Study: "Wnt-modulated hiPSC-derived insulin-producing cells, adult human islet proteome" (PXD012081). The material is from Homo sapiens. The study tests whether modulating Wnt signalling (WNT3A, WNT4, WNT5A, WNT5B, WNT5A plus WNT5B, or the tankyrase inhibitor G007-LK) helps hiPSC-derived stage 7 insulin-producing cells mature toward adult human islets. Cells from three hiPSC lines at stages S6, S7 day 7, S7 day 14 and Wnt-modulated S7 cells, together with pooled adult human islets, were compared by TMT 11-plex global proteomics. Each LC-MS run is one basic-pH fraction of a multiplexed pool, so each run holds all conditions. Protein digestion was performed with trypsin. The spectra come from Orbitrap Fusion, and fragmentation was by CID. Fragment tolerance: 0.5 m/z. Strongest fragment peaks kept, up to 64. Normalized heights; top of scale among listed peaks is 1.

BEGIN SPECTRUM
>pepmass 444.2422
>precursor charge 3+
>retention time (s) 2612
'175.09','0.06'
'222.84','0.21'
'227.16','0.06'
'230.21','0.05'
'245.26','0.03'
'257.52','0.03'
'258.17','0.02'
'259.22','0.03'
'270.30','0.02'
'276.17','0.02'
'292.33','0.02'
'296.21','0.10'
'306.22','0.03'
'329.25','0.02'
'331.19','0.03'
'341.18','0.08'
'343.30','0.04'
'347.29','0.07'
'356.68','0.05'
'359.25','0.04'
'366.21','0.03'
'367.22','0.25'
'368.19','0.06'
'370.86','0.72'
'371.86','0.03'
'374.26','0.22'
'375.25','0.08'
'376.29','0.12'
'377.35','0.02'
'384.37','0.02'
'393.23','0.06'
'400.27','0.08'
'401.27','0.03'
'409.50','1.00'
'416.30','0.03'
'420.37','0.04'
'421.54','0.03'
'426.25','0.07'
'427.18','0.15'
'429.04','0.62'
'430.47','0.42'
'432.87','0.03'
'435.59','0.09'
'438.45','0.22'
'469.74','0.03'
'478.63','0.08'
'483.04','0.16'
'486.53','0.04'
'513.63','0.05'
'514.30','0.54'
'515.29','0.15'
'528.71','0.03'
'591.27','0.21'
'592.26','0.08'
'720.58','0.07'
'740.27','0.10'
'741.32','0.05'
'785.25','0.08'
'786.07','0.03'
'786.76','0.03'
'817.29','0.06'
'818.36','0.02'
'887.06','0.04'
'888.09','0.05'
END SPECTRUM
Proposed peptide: [TMT6plex]-HFPEFPATR (0.99)
Formula: C60[13C]4H92N15[15N]O15
Explained intensity: 57%
Taxon: Homo sapiens
Observed mass: 1329.705 Da
Order taken from the database: P3-E4
Marked peaks: y1 = 175.09, y4++ = 222.84, y2 = 276.17, y5++ = 296.21, y3 = 347.29, b1 = 367.22, b1 isotope = 368.19, b4++ = 370.86, y7++ = 409.50, y4-H2O = 426.25, y4-NH3 = 427.18, prec-H2O+++ = 438.45, y8++ = 483.04, b2 = 514.30, b2 isotope = 515.29, y5 = 591.27, y5 isotope = 592.26, b4 = 740.27, b4 isotope = 741.32